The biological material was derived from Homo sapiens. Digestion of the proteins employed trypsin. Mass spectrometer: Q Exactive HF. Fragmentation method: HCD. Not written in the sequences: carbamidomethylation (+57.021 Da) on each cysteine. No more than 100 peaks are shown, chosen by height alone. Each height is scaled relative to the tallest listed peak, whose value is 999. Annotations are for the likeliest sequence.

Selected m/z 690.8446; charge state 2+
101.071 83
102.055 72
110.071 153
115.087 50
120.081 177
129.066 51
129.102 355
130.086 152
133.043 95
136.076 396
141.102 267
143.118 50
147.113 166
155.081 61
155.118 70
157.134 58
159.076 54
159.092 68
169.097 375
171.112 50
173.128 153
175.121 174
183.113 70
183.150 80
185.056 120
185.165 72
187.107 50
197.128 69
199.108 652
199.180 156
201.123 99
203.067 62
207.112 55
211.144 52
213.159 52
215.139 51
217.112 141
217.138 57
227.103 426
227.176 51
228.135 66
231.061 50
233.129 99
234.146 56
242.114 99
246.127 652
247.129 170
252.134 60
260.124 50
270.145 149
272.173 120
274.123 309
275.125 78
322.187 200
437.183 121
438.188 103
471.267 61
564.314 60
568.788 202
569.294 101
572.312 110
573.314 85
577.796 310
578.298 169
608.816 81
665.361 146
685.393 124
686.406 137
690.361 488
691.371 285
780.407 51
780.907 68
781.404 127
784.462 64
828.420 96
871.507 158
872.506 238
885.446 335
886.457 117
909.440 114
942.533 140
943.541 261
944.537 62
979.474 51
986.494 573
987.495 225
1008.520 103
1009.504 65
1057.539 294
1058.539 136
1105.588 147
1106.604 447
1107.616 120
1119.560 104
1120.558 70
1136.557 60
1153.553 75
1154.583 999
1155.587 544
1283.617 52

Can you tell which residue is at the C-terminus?
Residue: arginine (R).

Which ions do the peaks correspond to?
| m/z | ion |
|---|---|
| 1154.583 | y10 |
| 199.108 | a2 |
| 986.494 | y8 |
| 1155.587 | y10 isotope |
| 227.103 | b2 |
| 136.076 | imm Y |
| 885.446 | y7 |
| 577.796 | y10^2 |
| 1057.539 | y9 |
| 987.495 | y8 isotope |
| 568.788 | y10-H2O^2 |
| 322.187 | y2 |
| 120.081 | imm F |
| 175.121 | y1 |
| 578.298 | y10^2 isotope |
| 270.145 | internal-PAT |
| 665.361 | y5 |
| 1058.539 | y9 isotope |
| 569.294 | y10-H2O^2 isotope |
| 828.420 | y6 |
| 102.055 | imm E |
| 252.134 | internal-PAT-H2O |
| 564.314 | y4 |
| 1283.617 | y11 |

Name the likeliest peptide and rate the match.
PEPATGYTLEFR, confident, 99%